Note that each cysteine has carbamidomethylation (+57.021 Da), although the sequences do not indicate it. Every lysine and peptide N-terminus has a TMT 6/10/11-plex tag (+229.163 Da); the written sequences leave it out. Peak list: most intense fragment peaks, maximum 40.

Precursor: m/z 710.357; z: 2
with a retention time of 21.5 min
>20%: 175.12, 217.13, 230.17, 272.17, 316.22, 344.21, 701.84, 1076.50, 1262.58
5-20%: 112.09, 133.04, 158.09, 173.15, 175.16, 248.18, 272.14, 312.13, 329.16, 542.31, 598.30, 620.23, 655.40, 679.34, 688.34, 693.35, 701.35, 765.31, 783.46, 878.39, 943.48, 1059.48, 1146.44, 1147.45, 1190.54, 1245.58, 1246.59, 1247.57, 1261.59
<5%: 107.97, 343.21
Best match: NPTLQCMGNR (confidence 99%)
Modified residues: only the fixed ones
Elemental formula: C54[13C]4H99N18[15N]O18S2
Theoretical neutral mass: 1418.6961 Da
Explained intensity: 66%
Bond coverage: 6 of 9
Protein's organism: Rattus norvegicus
Neutral mass: 1418.699 Da
Order not shown by the fragments: P2-T3, M7-N9
Fragment matches: immonium R-NH3 112.09, immonium C(cam) 133.04, y_1-NH3 158.09, y_1 175.12, intact tag 230.17, y_2-NH3 272.14, a_1 316.22, y_3-NH3 329.16, b_1 344.21, b_3 542.31, y_5-NH3 620.23, b_4 655.40, precursor-H2O²⁺ 701.35, precursor-NH3²⁺ 701.84, y_6 765.31, b_5 783.46, y_7 878.39, b_6 943.48, y_9-NH3 1059.48, y_9 1076.50, b_9 1245.58, b_9 13C 1246.59

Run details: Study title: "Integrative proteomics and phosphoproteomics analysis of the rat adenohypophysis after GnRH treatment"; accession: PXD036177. Organism of origin: Rattus norvegicus. The sample: material: adenohypophysis; multiplexed conditions: negative control and GnRH (gonadorelin) treated. The digestion used trypsin. The fragmentation method was HCD, and the measurements were made on Q Exactive HF.